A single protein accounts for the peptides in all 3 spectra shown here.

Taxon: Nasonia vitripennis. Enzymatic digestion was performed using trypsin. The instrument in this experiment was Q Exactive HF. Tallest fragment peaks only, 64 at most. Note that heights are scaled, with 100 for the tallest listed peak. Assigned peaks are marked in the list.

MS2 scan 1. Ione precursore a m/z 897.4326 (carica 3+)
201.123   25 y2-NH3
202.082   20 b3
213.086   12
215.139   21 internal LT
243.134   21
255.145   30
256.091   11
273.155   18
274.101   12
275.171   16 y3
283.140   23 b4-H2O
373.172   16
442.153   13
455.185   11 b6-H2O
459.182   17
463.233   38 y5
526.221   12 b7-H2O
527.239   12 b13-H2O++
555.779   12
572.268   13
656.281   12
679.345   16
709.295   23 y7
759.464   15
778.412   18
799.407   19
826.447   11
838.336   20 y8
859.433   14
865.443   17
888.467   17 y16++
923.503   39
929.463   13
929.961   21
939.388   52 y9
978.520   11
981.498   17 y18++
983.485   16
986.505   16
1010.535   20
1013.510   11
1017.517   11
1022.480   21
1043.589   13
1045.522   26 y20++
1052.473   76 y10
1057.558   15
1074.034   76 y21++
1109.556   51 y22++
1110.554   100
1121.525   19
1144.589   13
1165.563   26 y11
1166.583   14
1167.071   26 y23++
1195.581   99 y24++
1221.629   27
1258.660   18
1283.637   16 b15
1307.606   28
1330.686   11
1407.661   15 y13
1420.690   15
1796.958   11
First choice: GGSVGDAGGAADRVINQILTEMDGMGAK
ID confidence: 99%

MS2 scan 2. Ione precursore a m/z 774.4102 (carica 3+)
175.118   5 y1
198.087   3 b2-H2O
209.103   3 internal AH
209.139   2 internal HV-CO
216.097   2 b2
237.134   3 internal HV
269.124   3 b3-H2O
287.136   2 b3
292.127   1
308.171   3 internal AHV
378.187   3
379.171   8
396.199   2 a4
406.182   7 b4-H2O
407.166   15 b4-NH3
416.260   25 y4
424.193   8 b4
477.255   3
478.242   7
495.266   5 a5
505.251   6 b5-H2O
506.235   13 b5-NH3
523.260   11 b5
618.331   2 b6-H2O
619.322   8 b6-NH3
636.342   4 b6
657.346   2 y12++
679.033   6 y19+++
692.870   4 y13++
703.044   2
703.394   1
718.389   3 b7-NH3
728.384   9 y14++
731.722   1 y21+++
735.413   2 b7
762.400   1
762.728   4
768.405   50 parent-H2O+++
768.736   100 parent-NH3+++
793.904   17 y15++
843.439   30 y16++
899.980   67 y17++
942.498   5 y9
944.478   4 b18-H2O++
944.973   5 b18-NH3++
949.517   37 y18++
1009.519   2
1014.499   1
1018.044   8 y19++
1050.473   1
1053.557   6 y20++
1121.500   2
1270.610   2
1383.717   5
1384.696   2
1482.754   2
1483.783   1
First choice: QSAHVIVMAATNRPNSIDGALR
ID confidence: 99%

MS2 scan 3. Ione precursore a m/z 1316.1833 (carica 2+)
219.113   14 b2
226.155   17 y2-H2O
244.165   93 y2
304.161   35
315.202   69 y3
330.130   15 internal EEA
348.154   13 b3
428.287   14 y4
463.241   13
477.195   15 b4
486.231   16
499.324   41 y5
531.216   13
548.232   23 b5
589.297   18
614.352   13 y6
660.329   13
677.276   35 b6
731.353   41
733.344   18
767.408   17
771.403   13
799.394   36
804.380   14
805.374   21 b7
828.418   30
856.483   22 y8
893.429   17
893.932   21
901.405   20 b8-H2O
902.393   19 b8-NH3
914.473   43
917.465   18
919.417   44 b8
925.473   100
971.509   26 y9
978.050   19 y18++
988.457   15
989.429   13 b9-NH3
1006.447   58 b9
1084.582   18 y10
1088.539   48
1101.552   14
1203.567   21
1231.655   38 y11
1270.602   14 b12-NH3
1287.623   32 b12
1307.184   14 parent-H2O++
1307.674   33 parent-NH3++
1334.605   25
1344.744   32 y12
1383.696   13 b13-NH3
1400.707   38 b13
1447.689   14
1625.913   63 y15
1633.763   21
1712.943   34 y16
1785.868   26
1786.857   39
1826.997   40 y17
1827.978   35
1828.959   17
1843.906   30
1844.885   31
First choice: AFEEAEKNSPAIIFIDELDAIAPK
ID confidence: 99%
Likely interfering peptide: GANKDPIAFPVVSLYPDGNFPIGEIMDYPPAAGIDER/3 at m/z 1315.99, with 304.161 y2; 486.231 b5; 589.297 y5; 660.329 y6; 767.408 b8; 828.418 y8; 914.473 b9; 925.473 y9; 1088.539 y10; 1203.567 y11; 1334.605 y12; 1447.689 y13

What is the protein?
vesicle-fusing ATPase (A0A7M7G6V3).

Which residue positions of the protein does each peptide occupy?
AFEEAEKNSPAIIFIDELDAIAPK (287-310), QSAHVIVMAATNRPNSIDGALR (335-356), GGSVGDAGGAADRVINQILTEMDGMGAK (585-612).

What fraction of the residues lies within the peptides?
Out of 801 residues, 74; that is 9%.